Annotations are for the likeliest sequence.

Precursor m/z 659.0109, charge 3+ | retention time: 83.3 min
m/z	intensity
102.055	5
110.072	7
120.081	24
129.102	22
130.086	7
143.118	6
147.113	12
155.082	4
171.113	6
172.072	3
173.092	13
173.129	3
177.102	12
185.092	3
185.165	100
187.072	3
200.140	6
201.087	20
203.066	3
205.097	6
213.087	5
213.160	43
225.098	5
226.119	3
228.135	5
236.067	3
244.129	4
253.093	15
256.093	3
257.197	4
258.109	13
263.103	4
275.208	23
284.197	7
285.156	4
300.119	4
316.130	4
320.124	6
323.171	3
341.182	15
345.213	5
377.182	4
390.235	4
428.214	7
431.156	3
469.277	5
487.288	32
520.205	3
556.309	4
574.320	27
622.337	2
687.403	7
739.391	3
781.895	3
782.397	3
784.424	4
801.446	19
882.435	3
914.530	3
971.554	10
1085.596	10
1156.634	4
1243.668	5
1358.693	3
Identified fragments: 102.055 = imm E; 120.081 = imm F; 129.102 = y1-H2O; 130.086 = y1-NH3; 143.118 = int. VA-CO; 147.113 = y1; 171.113 = int. VA; 172.072 = int. NG; 173.092 = int. AE-CO; 177.102 = int. GF-CO; 185.092 = int. SP; 185.165 = a2; 187.072 = int. EG; 200.140 = int. IN-CO; 201.087 = int. AE; 203.066 = int. DS; 205.097 = int. GF; 213.087 = int. PD; 213.160 = b2; 228.135 = int. IN; 244.129 = int. DK; 257.197 = y2-H2O; 258.109 = int. AEG; 263.103 = int. FD; 275.208 = y2; 284.197 = b3; 285.156 = int. NGI; 300.119 = int. SPD; 320.124 = int. GFD; 341.182 = int. PDK; 390.235 = y3; 428.214 = int. SPDK; 469.277 = y4-H2O; 487.288 = y4; 556.309 = y5-H2O; 574.320 = y5; 622.337 = y12²⁺; 687.403 = y6; 781.895 = y15²⁺; 782.397 = y15²⁺ isotope; 784.424 = y7-NH3; 801.446 = y7; 914.530 = y8; 971.554 = y9; 1085.596 = y10; 1156.634 = y11; 1243.668 = y12; 1358.693 = y13
Shortlist:
* LVAEGFDSANGINISPDKK	99%
Formula: C86H139N23O30
Share of listed intensity explained: 88%
Protein match: Serum paraoxonase/arylesterase 2 (Pon2, Q62086)
Residues: 214-232
Taxon: Mus musculus
Stretches of unproven order: L1-V2, G5-F6

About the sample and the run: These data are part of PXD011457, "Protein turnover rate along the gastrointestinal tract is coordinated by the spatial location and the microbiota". The sample under study is from Mus musculus. Digestion of the proteins employed trypsin. The peptide ions were fragmented by HCD.